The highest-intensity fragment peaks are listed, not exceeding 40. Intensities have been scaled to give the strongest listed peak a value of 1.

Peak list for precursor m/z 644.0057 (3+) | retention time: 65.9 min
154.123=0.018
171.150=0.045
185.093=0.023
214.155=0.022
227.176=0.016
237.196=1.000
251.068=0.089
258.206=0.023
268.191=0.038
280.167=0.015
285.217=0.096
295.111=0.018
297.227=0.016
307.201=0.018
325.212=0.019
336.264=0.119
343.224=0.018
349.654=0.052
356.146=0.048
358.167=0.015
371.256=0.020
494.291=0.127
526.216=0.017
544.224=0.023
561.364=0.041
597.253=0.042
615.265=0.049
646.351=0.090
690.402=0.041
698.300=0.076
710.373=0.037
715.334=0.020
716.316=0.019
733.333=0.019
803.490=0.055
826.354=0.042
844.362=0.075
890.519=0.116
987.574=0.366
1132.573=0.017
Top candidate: SPEETATQVPSLESLTLK - 0.99
Formula: C83H140N20O32 | Intensity explained: 39% | Backbone bonds with an ion: 10 of 17 | From protein: Chromodomain-helicase-DNA-binding protein 8 (CHD8, Q9HCK8) | Position in protein: 2008-2025 | Species: Homo sapiens | Measured neutral mass: 1928.995 Da
Fragment matches: 561.364 [y5], 690.402 [y6], 803.490 [y7], 890.519 [y8], 987.574 [y9], 494.291 [y9++], 185.093 [b2], 544.224 [b5], 615.265 [b6], 716.316 [b7], 844.362 [b8], 526.216 [b5-H2O], 597.253 [b6-H2O], 698.300 [b7-H2O], 826.354 [b8-H2O], 356.146 [int PEE]

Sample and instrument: Origin (species): Homo sapiens. Conditions of this sample: strain: U2OS; treatment: untreated; time: 0 h; extract: His10-SUMO-2 conjugate purification (denaturing). Protease for the digest: trypsin. Precursor fragmentation: HCD.